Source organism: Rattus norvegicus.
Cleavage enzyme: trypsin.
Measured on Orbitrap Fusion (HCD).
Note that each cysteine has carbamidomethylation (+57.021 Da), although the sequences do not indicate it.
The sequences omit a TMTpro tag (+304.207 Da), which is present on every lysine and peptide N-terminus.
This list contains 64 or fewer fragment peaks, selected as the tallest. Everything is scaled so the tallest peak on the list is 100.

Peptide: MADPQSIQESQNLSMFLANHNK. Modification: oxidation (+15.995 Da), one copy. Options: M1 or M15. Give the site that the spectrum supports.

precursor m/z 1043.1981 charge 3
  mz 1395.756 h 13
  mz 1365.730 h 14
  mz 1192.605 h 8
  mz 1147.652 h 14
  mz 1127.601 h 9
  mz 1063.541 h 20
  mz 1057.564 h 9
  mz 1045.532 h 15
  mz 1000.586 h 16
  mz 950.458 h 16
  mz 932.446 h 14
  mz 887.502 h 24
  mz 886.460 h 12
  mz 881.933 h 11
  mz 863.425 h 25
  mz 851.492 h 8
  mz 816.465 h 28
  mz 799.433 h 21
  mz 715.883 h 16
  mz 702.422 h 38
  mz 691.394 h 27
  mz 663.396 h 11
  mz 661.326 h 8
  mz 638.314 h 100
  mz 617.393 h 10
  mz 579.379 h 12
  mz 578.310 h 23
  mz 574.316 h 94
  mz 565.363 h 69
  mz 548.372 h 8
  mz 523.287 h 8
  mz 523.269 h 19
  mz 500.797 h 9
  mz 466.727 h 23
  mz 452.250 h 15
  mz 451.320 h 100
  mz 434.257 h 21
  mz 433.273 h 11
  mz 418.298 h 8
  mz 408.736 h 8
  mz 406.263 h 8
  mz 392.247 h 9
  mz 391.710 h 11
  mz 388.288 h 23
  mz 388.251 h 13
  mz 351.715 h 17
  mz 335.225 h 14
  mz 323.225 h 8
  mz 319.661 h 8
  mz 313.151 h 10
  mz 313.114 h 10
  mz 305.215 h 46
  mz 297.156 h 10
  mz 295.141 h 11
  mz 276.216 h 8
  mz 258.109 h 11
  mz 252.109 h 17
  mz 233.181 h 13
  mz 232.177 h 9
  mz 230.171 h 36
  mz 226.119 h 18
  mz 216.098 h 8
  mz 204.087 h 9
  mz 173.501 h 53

Compatible with b3 at 638.314, b5 at 863.425 and b7 at 1063.541: M1. Not compatible: M15. The answer is M1, corresponding to M[Oxidation]ADPQSIQESQNLSMFLANHNK.

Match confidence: near certain
Assignments: int. QS 216.098, int. PQ 226.119, int. NH 252.109, int. QE 258.109, int. PQS-H2O 295.141, cleaved tag 305.215, int. PQS 313.151, y3++ 351.715, y4++ 408.736, y1 451.320, b1 452.250, y6++ 500.797, b2 523.287, y2 565.363, b3-CH4SO 574.316, b3 638.314, y3 702.422, y4-NH3 799.433, y4 816.465, b5 863.425, b6-CH4SO 886.460, y5 887.502, b6-H2O 932.446, b6 950.458, y6 1000.586, b7-H2O 1045.532, b7 1063.541, b8-CH4SO 1127.601, y7 1147.652, y9 1365.730
Likely also present: EGSLPLQYEWQK/2 at m/z 1043.58, with b3 578.310, y2 579.379, b4 691.394, y5 1057.564, y8 1395.756